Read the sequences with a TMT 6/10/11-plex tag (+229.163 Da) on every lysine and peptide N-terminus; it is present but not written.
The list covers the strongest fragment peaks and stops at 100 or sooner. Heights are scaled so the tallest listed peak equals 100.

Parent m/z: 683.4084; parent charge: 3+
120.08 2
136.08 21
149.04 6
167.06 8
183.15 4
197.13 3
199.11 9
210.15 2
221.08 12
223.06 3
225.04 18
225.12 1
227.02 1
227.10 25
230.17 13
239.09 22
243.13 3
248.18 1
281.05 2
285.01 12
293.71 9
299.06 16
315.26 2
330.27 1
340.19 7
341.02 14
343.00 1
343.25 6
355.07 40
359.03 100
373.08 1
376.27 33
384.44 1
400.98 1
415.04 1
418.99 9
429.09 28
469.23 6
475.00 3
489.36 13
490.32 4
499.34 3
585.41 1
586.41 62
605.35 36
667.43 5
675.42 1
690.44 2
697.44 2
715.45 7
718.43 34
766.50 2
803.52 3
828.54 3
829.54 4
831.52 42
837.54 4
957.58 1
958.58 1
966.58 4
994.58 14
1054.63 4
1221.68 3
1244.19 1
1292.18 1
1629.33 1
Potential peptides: {"LFDLLYPELEPLK": "99%"}
Elemental formula: C94[13C]8H160N16[15N]2O25
Precursor error: +1.1 ppm
Intensity explained: 52%
Backbone bonds with an ion: 12 of 12
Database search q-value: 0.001
From protein: Mediator of RNA polymerase II transcription subunit 23 (MED23, Q9W1X7)
Protein's organism: Drosophila melanogaster
Measured neutral mass: 2047.203 Da
Residues whose order the peaks leave open: none
Identified fragments:
Imm-F	120.08
Imm-Y	136.08
internal-PE-28	199.11
internal-EL-18	225.12
internal-PE	227.10
intact tag	230.17
internal-EL	243.13
y3(2+)	293.71
a1	315.26
internal-PEL	340.19
b1	343.25
y1	376.27
internal-PELE	469.23
y2	489.36
b2	490.32
y3	586.41
b3	605.35
a4	690.44
y4-18	697.44
y4	715.45
b4	718.43
a5	803.52
y5	828.54
b5	831.52
y6	957.58
a6	966.58
b6	994.58
y7	1054.63

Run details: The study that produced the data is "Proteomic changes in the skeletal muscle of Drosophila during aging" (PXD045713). The material is from Drosophila melanogaster. The proteins were cleaved with trypsin. Which instrument and fragmentation? Orbitrap Fusion and HCD.